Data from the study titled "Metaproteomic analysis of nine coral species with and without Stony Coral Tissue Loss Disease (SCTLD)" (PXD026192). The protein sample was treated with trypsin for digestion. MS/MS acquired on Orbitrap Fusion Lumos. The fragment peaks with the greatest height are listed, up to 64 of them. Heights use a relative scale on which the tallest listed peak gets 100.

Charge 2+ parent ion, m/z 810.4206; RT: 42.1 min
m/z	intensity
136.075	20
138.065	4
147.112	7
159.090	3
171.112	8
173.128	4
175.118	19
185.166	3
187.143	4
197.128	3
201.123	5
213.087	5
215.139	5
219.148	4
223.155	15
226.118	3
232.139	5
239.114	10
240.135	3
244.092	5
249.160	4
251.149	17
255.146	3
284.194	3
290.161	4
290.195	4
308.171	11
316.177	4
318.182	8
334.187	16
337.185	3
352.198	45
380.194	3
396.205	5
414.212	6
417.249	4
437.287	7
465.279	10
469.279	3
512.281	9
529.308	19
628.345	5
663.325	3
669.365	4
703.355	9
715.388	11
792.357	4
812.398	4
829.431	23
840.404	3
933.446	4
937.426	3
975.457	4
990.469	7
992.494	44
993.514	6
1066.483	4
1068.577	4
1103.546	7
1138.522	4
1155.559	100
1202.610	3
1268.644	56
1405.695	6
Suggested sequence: LTHLYYNWPGTVR (99%)
Calculated mass: 1618.8256 Da
Precursor mass error: +0.6 ppm
Matched intensity: 76%
Measured neutral mass: 1618.827 Da
Matched peaks: 175.118 (y1) | 529.308 (y5) | 715.388 (y6) | 829.431 (y7) | 992.494 (y8) | 1155.559 (y9) | 1268.644 (y10) | 1405.695 (y11) | 703.355 (y11^2) | 215.139 (b2) | 352.198 (b3) | 465.279 (b4) | 628.345 (b5) | 396.205 (b6^2) | 512.281 (y5-NH3) | 812.398 (y7-NH3) | 1138.522 (y9-NH3) | 197.128 (b2-H2O) | 334.187 (b3-H2O) | 187.143 (a2) | 437.287 (a4) | 173.128 (int TV-CO) | 201.123 (int TV) | 223.155 (int HL-CO) | 239.114 (int TH) | 251.149 (int HL) | 414.212 (int HLY) | 136.075 (imm Y) | 159.090 (imm W)